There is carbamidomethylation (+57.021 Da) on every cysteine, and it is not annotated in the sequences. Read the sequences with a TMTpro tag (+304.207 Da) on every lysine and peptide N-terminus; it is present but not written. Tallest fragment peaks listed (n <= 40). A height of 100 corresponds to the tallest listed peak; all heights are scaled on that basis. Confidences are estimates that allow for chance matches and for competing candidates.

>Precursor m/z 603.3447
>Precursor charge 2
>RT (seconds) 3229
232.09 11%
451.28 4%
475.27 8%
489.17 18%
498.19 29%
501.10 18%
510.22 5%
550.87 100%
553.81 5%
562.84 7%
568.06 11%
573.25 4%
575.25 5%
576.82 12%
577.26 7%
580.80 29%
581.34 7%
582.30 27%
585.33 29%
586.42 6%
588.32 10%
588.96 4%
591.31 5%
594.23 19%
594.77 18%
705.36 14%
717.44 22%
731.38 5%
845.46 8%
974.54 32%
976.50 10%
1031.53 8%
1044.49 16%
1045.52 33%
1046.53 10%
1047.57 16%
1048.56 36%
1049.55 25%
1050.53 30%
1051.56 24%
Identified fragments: y2 at 232.09; y4 at 489.17; y6 at 731.38; b2 at 475.27; b3 at 588.32; b4 at 717.44; b5 at 845.46; b6 at 974.54; b7 at 1031.53; precursor-H2O++ at 594.23
Peptide matches:
  GLLEQEGR | 99%
Modified residues: only the fixed ones; Elemental formula: C45[13C]7H89N13[15N]2O17; Monoisotopic mass: 1204.6736 Da; Precursor error: +1.0 ppm; Explained intensity: 20%; Backbone bonds with an ion: 6 of 7; Protein: Putative iron binding protein from the HesB_IscA_SufA family (KY5_2146c, A0A291Q6U9); Protein positions: 26-33; Organism: Streptomyces formicae; Measured neutral mass: 1204.675 Da; Order taken from the database: G1-L2

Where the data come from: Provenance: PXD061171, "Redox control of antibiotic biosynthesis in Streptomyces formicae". Sample organism: Streptomyces formicae. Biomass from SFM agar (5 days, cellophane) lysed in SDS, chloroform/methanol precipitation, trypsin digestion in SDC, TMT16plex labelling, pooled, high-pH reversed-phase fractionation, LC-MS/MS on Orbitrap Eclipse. Sample conditions: material: whole-cell biomass; medium: SFM agar; time: 5 days growth. Proteins were subjected to digestion with trypsin. Spectra were acquired by CID fragmentation; the instrument was Orbitrap Eclipse. Low-resolution MS/MS; allow 0.5 m/z on fragment masses.